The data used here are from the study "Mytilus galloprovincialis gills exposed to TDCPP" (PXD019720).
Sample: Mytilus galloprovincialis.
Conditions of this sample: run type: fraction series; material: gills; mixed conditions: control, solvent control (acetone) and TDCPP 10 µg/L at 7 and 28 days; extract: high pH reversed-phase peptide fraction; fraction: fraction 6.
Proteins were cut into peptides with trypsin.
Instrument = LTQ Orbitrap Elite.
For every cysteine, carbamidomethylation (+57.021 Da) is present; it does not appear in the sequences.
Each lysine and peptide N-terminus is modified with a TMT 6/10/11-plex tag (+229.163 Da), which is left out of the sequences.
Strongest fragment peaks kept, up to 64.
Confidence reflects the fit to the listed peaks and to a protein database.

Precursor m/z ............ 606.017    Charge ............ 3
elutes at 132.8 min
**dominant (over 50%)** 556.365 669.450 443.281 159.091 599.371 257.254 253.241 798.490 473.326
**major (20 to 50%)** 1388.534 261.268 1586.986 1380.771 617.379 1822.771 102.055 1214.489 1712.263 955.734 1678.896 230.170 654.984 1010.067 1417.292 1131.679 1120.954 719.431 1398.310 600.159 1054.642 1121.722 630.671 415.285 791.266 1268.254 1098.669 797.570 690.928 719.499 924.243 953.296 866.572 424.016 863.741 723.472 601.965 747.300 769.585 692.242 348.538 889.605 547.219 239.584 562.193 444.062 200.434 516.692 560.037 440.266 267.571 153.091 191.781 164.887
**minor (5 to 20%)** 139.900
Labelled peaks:
* 473.326 = y2 +PK
* 617.379 = y4 +GS
* 443.281 = b2 +NV
* 556.365 = b3 +I
* 669.450 = b4 +I
* 798.490 = b5 +E
* 599.371 = y4-H2O
* 415.285 = a2
* 102.055 = imm(E)
* 159.091 = imm(W)
* 230.170 = cleaved tag
Top candidate: NVIIEQSWGSPK
P(correct): 99%
Alternative assignments: none found
Formula: C77[13C]8H136N18[15N]2O23 | Calculated mass: 1815.0296 Da | Matched intensity: 30% | Bonds covered: 6 of 11 | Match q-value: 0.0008 | Protein match: Chaperonin GroEL (MGAL_10B065034, A0A8B6GSX9) | Species: Mytilus galloprovincialis | Residues whose order the peaks leave open: N1-V2, Q6-W8, G9-S10, P11-K12